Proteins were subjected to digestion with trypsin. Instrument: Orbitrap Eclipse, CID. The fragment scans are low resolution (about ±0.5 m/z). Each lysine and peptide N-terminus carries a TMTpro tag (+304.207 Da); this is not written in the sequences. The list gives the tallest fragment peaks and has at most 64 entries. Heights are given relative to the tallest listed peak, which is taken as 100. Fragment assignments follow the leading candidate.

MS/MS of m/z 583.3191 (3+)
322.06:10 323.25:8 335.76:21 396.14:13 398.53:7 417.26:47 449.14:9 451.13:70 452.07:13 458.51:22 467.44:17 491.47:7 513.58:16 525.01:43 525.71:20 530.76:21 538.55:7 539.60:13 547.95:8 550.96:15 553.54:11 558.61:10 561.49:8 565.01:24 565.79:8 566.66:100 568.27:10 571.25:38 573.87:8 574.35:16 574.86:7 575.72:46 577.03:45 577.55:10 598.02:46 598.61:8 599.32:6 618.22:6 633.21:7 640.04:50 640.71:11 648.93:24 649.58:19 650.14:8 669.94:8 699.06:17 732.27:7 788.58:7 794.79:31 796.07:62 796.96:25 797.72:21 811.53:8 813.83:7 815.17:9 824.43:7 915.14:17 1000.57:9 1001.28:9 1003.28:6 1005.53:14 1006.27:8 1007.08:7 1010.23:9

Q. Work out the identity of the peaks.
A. y1 +K = 451.13; y2 +F = 598.02; y3 +T = 699.06; y5 +TD = 915.14; y6^2 +Y = 539.60; b2 +HE = 571.25; b3 +V = 669.94; b4^2 +Y = 417.26; b5^2 +T = 467.44; b6^2 +D = 525.01; b7^2 +T = 575.72; b8^2 +F = 648.93; y4-H2O^2 = 398.53; b4-H2O = 815.17; b7-H2O^2 = 566.66; b8-H2O^2 = 640.04; b5-H2O^2 or y5^2 = 458.51; precursor-H2O^3 = 577.03; y1 isotope = 452.07

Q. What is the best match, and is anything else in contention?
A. {"HEVYTDTFK": "95%"}

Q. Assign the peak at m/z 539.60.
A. m/z 539.60 = y6^2; the last 6 residues (YTDTFK), charge 2+.

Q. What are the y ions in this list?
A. y1, y2, y3, y5 and y6.

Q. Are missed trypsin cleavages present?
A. It has none.